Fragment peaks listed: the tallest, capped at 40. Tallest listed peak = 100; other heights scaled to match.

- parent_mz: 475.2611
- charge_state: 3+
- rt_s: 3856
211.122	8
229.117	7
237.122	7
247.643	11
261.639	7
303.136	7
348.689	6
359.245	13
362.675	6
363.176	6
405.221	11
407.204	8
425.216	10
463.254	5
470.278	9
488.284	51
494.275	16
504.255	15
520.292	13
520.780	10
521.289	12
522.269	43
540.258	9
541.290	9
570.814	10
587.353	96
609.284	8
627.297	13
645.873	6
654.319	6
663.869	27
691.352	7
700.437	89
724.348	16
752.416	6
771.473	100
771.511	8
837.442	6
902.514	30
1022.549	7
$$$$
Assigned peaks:
359.245 → y(3)
488.284 → y(4)
587.353 → y(5)
700.437 → y(6)
771.473 → y(7)
902.514 → y(8)
520.292 → y(9)^2
570.814 → y(10)^2
663.869 → y(12)^2
522.269 → b(5)
261.639 → b(5)^2
724.348 → b(7)
362.675 → b(7)^2
837.442 → b(8)
470.278 → y(4)-H2O
1022.549 → y(9)-NH3
504.255 → b(5)-H2O
494.275 → a(5)
229.117 → internal VE
425.216 → internal SVTH
Candidate: PSVTHMALVELAR [secure, 99%]
Modified residues: none
Elemental formula: C62H106N18O18S
Error: -2.7 ppm
Explained intensity: 78%
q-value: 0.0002

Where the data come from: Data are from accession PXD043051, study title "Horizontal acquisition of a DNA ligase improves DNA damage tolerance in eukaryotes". This sample is of Adineta vaga origin. The sample: material: whole animal soluble protein extract. Protein cleavage by trypsin. MS/MS acquired on timsTOF Pro.